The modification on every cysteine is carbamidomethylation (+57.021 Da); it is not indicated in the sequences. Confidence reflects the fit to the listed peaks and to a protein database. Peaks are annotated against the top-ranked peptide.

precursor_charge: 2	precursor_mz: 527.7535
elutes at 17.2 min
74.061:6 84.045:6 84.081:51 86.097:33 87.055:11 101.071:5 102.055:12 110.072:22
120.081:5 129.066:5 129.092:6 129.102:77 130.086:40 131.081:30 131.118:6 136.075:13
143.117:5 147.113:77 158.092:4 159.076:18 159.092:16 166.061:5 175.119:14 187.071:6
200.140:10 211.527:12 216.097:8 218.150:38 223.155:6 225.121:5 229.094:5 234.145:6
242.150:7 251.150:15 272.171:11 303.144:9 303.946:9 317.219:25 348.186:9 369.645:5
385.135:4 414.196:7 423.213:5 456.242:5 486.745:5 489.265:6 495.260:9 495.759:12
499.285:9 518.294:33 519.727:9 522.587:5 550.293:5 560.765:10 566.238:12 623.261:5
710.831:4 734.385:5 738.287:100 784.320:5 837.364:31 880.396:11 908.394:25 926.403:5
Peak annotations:
84.081 imm(K-NH3)
129.102 y1-H2O
130.086 y1-NH3
136.075 imm(Y)
147.113 y1
200.140 y2-H2O
218.150 y2
303.144 b2-NH3
317.219 y3
369.645 b6++
423.213 a3
489.265 y5
566.238 b4
623.261 b5
738.287 b6
837.364 b7
880.396 a8
908.394 b8
Putative IDs:
1. YRMDGDVAK, probability 0.99
Chemical formula: C44H71N13O15S
Monoisotopic mass: 1053.4913 Da
Error: +1.1 ppm
Share of listed intensity explained: 55%
Bond coverage: 5 of 8
Neutral mass: 1053.492 Da
Order not fixed by the main ion series: Y1-D4

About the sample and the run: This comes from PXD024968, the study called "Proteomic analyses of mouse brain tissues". The biological source of the sample is Mus musculus. Digest: trypsin. The spectra come from Q Exactive HF, and fragmentation was by HCD.